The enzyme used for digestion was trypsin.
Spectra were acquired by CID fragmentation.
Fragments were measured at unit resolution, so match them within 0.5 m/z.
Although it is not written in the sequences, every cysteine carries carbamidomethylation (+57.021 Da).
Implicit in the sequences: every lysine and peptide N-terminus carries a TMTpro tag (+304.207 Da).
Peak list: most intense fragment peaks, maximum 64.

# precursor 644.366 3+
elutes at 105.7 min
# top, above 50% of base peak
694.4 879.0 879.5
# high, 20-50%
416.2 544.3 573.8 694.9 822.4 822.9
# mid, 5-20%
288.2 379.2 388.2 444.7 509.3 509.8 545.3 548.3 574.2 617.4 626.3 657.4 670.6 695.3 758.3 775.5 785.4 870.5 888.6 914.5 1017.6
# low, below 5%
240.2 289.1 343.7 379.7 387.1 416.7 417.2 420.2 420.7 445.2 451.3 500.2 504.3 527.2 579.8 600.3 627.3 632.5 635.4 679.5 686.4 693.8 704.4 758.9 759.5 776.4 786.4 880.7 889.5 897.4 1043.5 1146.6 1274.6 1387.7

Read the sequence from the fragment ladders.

Taking the precursor at m/z 644.366 with its charge of 3+, we get a neutral mass of 1930.076 Da.

y series (read from the C-terminus; start 19.018, water plus a proton):
y2 288.2: +269.2 = tentatively L/I + R, order unknown
y3 416.2: +128.0 = Q
y4 544.3: +128.1 = Q
y5 657.4: +113.1 = L/I
y6 785.4: +128.0 = Q
y7 914.5: +129.1 = E
y8 1043.5: +129.0 = E
Delta mass, final y ion to intact peptide (MH+): 887.6 = unidentified residues

Reading from the N-terminal end, the b series starts at a proton (1.007):
b2 504.3: +503.3 = tentatively A + Q, after taking off the terminal +304.21, order unknown
b3 617.4: +113.1 = L/I
b4 704.4: +87.0 = S
b5 775.5: +71.1 = A
b6 888.6: +113.1 = L/I
b7 1017.6: +129.0 = E
b8 1146.6: +129.0 = E
b9 1274.6: +128.0 = Q
b10 1387.7: +113.1 = L/I

That gives [503.3]LSALEEQLQQ[269.2]; these steps do not settle the rest. L stands for leucine or isoleucine, which have the same mass.

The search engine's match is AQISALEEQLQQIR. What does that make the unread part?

(tmtpro)-AQ weighs 503.303, for the gap of 503.3.
IR weighs 269.185, for the gap of 269.2.
Calculated mass 1930.081 Da; observed 1930.076 Da.

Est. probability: 99%
Annotated peaks: [(288.2, "y(2)+"), (416.2, "y(3)+"), (444.7, "b(6)++"), (504.3, "b(2)+"), (509.3, "b(7)++"), (544.3, "y(4)+"), (545.3, "y(4)+ isotope"), (573.8, "b(8)++"), (617.4, "b(3)+"), (657.4, "y(5)+"), (686.4, "b(4)-H2O+"), (694.4, "b(10)++"), (704.4, "b(4)+"), (775.5, "b(5)+"), (776.4, "b(5)+ isotope"), (785.4, "y(6)+"), (786.4, "y(6)+ isotope"), (822.4, "b(12)++"), (879.0, "b(13)++"), (888.6, "b(6)+"), (889.5, "b(6)+ isotope"), (914.5, "y(7)+"), (1017.6, "b(7)+"), (1043.5, "y(8)+"), (1146.6, "b(8)+"), (1274.6, "b(9)+"), (1387.7, "b(10)+")]